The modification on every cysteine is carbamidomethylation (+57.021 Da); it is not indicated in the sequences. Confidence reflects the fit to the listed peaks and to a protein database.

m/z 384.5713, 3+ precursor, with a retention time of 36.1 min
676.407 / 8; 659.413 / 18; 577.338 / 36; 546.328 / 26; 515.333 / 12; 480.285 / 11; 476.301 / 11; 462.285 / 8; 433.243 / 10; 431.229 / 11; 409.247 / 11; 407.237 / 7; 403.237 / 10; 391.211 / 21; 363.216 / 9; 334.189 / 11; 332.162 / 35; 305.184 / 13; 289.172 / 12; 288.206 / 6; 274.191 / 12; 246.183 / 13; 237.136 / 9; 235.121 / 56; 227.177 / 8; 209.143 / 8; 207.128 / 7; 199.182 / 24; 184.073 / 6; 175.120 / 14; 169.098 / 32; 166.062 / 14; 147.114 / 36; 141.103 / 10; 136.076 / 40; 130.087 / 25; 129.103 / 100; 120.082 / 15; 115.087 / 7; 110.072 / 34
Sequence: IKPHVPAYVK (prob. 0.99)
Modified residues: none
Calculated monoisotopic mass: 1150.6863 Da
Error: +5.0 ppm
Explained intensity: 55%
Bonds covered: 7 of 9
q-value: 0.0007
Protein match: Uncharacterized protein (CAALFM_C208900WA, A0A1D8PIC2)
Protein's organism: Candida albicans
Termini: one end was not made by the enzyme
Fragment assignments: y1 147.114 | y2 246.183 | y3 409.247 | y4 480.285 | y5 577.338 | y5^2 289.172 | y6 676.407 | y7^2 407.237 | b4 476.301 | y1-H2O 129.103 | y1-NH3 130.087 | internal PAY 332.162 | internal PHV 334.189 | internal KPH 363.216 | internal VPAY 431.229 | internal KPHV 462.285 | H immonium 110.072 | Y immonium 136.076

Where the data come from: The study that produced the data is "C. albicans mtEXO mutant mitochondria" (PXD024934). The specimen is from Candida albicans. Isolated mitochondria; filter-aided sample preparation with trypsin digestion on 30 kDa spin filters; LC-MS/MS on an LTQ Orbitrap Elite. Conditions of this sample: material: isolated mitochondria; extract: FASP trypsin digest. Cleavage enzyme: trypsin. Recorded with HCD fragmentation (instrument: LTQ Orbitrap Elite).